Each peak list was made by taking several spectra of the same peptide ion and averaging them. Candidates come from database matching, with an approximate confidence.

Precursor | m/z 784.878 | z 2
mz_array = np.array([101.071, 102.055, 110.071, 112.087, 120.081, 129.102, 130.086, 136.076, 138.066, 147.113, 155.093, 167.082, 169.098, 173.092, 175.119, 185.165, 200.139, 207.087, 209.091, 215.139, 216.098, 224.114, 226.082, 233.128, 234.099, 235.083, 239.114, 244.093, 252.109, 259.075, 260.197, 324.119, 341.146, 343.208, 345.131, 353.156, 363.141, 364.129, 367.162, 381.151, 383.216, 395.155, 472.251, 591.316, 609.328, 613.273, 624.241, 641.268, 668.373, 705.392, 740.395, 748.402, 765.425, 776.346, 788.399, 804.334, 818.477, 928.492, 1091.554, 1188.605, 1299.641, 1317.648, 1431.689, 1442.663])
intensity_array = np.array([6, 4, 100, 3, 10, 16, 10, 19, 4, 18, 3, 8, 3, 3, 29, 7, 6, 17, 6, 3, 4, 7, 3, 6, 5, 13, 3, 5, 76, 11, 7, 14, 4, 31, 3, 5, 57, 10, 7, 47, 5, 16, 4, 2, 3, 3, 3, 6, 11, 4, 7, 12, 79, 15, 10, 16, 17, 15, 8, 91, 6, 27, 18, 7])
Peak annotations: 110.071 = imm H | 1188.605 = y10 | 765.425 = y7 | 252.109 = b2 | 363.141 = b3-H2O | 381.151 = b3 | 343.208 = y3 | 175.119 = y1 | 1317.648 = y11 | 136.076 = imm Y | 1431.689 = y12 | 804.334 = b6 | 776.346 = a6 | 928.492 = y8 | 235.083 = b2-NH3 | 748.402 = y7-NH3 | 668.373 = y6 | 364.129 = b3-NH3 | 1091.554 = y9 | 224.114 = a2 | 641.268 = b5 | 1299.641 = y11-H2O | 244.093 = int. NE | 383.216 = y7^2 | 353.156 = a3 | 234.099 = b2-H2O | 472.251 = y4 | 216.098 = int. NE-CO | 102.055 = imm E | 341.146 = int. NEP | 613.273 = a5 | 112.087 = imm R-NH3 | 624.241 = b5-NH3 | 169.098 = int. PA | 226.082 = int. NE-H2O | 591.316 = int. PPVEPA
Ranking:
* HNEPYYPPVEPAR, 0.99
Modifications: none
Elemental formula: C72H101N19O21
Share of listed intensity explained: 76%
Protein's organism: Escherichia coli

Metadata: Sample: Escherichia coli. The fragmentation method was HCD.